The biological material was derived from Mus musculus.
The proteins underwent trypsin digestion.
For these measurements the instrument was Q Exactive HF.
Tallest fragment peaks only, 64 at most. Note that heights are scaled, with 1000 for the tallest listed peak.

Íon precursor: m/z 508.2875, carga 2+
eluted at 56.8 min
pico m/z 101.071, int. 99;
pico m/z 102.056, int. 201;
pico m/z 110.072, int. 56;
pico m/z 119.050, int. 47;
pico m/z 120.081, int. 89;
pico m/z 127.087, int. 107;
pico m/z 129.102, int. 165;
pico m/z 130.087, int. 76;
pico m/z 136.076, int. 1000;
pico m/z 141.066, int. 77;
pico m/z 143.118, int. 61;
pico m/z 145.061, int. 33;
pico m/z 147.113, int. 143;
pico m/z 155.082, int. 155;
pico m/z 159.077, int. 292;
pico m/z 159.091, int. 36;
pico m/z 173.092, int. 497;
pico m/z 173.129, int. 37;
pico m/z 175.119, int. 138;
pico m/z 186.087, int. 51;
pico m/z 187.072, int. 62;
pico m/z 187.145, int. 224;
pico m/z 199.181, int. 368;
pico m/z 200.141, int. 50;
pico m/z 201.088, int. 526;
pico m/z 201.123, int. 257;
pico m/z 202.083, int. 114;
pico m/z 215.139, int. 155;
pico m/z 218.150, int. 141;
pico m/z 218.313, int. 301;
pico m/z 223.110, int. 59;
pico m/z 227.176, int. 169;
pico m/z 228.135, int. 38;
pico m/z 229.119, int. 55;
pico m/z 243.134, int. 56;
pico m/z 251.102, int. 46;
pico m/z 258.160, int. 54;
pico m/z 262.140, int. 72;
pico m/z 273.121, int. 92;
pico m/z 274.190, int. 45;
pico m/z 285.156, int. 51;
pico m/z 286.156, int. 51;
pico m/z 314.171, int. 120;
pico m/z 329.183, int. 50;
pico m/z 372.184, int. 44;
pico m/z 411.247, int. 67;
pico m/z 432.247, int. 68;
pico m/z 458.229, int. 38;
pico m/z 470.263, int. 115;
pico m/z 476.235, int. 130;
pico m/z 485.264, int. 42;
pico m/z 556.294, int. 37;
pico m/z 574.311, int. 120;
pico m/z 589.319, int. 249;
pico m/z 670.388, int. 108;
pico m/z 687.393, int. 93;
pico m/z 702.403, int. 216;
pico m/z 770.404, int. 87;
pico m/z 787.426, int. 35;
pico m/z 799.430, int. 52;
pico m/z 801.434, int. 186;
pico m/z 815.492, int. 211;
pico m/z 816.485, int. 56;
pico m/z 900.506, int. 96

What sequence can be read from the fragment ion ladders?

The neutral mass calculated from the precursor m/z 508.2875 and charge 2+ is 1014.560 Da.

y series from the C-terminal end, starting value H2O + H+ (19.018):
y1 147.113: +128.095 = K
y2 218.150: +71.037 = A
y4 476.235: +258.085 = a mass that would fit E + E
y5 589.319: +113.084 = L/I
y6 702.403: +113.084 = L/I
y7 815.492: +113.089 = L/I
MH+ - last y ion: 200.08 = possibly A + E (order not shown)

b ladder from the N-terminus, baseline proton = 1.007:
b2 201.088: +200.081 = possibly A + E (order not shown)
b3 314.171: +113.083 = L/I

These steps get as far as [gap 200.081]LLL[gap 258.085]AK, leaving the gaps open. Mass does not tell L from I, so L stands for either.

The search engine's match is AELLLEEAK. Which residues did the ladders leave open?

Gap 200.081 -> AE (200.080)
Gap 258.085 -> EE (258.085)
Peptide mass: 1014.560 Da (calculated).

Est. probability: 0.99
Assignments: 147.113 [y1], 218.150 [y2], 476.235 [y4], 589.319 [y5], 702.403 [y6], 815.492 [y7], 201.088 [b2], 314.171 [b3], 129.102 [y1-H2O], 130.087 [y1-NH3], 200.141 [y2-H2O], 201.123 [y2-NH3], 329.183 [y3-H2O], 458.229 [y4-H2O], 286.156 [y5-H2O++], 173.092 [a2], 485.264 [internal LLEE], 102.056 [imm. E]
Likely also present: DAYSGGAVNLYHVR, charge 3, m/z 507.92; its peaks: 175.119 [y1], 187.072 [b2], 411.247 [y3], 574.311 [y4], 687.393 [y5], 801.434 [y6], 900.506 [y7]